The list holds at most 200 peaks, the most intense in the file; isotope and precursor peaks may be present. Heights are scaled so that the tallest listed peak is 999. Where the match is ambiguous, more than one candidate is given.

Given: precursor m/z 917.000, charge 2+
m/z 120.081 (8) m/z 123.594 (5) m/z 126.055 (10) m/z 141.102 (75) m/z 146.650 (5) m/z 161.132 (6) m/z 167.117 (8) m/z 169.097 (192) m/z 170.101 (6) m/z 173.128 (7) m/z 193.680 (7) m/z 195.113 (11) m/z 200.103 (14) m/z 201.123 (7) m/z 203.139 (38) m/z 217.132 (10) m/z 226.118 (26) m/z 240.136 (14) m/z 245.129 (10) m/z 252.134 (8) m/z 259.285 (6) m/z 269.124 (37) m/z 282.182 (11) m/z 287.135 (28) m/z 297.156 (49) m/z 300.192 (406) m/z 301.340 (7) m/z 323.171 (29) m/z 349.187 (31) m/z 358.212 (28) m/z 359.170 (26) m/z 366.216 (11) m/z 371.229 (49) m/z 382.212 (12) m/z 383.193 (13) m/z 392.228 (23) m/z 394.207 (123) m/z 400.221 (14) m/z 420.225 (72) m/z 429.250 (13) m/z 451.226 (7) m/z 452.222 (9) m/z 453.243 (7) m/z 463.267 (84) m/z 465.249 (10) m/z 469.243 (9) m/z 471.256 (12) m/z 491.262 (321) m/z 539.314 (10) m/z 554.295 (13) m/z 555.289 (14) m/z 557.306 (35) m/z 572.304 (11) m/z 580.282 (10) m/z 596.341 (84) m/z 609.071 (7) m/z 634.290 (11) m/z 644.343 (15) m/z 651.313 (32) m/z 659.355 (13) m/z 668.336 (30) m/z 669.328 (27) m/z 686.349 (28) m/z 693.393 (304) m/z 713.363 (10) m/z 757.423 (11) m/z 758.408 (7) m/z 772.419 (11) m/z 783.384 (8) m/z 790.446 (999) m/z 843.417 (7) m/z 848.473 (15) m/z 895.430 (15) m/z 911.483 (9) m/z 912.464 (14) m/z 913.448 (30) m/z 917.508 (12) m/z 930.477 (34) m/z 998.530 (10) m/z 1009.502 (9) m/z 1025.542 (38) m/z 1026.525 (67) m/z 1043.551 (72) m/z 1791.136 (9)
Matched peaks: y2 +AL (203.139), y3 +P (300.192), y4 +A (371.229), y7 +PGA (596.341), y8 +P (693.393), y9 +P (790.446), b2 +AQ (200.103), b3 +S (287.135), b4 +L (400.221), b5 +A (471.256), b6 +T (572.304), b7 +N (686.349), b10 +PFL (1043.551), y3-H2O (282.182), b3-H2O (269.124), b4-H2O (382.212), b4-NH3 (383.193), b5-H2O (453.243), b6-H2O (554.295), b7-H2O (668.336), b9-H2O (912.464), b9-NH3 (913.448), b10-H2O (1025.542), b10-NH3 (1026.525), AP-CO internal (141.102), PP-CO internal (167.117), AP internal (169.097), SL-CO internal (173.128), PP internal (195.113), SL internal (201.123), PF-CO internal (217.132), PGA internal (226.118), AAP internal (240.136), PF internal (245.129), PPG internal (252.134), PGAA internal (297.156), PPGA internal (323.171), PPPG internal (349.187), PFL internal (358.212), NPF internal (359.170), PPGAA internal (394.207), PPPGA internal (420.225), PGAAPA internal (465.249), PPPGAA internal (491.262), imm. F (120.081), AP internal 13C (170.101)
Possible sequences:
* AQSLATNPFLPPPGAAPAL, probability 99%
Intensity explained: 86% | Cleavages seen: 12 of 18 | Source protein: Protein numb isoform X1 (LOC113497334, A0A7E5VX08) | Location: 441-459 | Organism: Trichoplusia ni | Order not fixed by the main ion series: A1-Q2, P8-L10, P13-A15, A18-L19

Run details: Organisms in this study: Spodoptera frugiperda and Trichoplusia ni. Sample details: strain: High Five; material: cells; extract: tryptic peptides, high pH reversed-phase prefractionated; method: MaxQuant Andromeda peak list, HCD FTMS. The digesting enzyme was trypsin. Note that fragments of known charge are reported as if singly charged.